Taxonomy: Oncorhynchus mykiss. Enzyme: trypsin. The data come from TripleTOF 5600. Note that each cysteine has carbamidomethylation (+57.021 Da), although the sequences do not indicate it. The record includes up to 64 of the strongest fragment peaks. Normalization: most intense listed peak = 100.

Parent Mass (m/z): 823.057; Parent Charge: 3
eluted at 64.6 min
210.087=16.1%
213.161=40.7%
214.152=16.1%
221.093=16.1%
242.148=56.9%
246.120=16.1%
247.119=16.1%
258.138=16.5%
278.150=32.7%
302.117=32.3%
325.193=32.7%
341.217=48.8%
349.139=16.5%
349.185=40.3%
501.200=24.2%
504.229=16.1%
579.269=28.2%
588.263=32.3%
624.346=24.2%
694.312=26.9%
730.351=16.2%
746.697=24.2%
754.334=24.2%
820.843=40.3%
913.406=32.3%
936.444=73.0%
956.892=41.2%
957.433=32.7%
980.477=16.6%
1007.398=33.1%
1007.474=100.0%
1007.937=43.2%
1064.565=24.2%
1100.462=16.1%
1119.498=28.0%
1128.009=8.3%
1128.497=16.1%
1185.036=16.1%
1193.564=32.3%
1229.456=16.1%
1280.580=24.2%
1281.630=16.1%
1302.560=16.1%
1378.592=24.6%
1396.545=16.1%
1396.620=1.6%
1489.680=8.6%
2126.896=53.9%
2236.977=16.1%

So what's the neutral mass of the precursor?
The m/z less the proton mass (1.00728), all multiplied by 3, is 2466.149 Da.

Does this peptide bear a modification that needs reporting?
No modifications to list.

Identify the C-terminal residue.
Lysine, K.

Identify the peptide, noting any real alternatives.
VLQLTSWDEDSWANKDTEAMK
ID confidence: 0.99

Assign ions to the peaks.
213.161 b2 | 242.148 internal LQ | 278.150 y2 | 341.217 b3 | 349.185 y3 | 694.312 y6 | 754.334 y13-NH3++ | 913.406 y15++ | 936.444 y8 | 956.892 y16++ | 1007.474 y9 | 1119.498 y19-NH3++ | 1128.009 y19++ | 1193.564 y10 | 1280.580 y11 | 1378.592 y12-NH3 | 2126.896 y18 | 2236.977 y19-H2O

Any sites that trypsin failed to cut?
Count: 1. Location: after K15.

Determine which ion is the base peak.
m/z 1007.474 represents y9, namely the last 9 residues (ANKDTEAMK), charge 1+.

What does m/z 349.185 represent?
m/z 349.185 = y3; the last 3 residues (AMK), charge 1+.

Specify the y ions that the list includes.
y2, y3, y6, y8, y9, y10, y11, y15, y16, y18 and y19.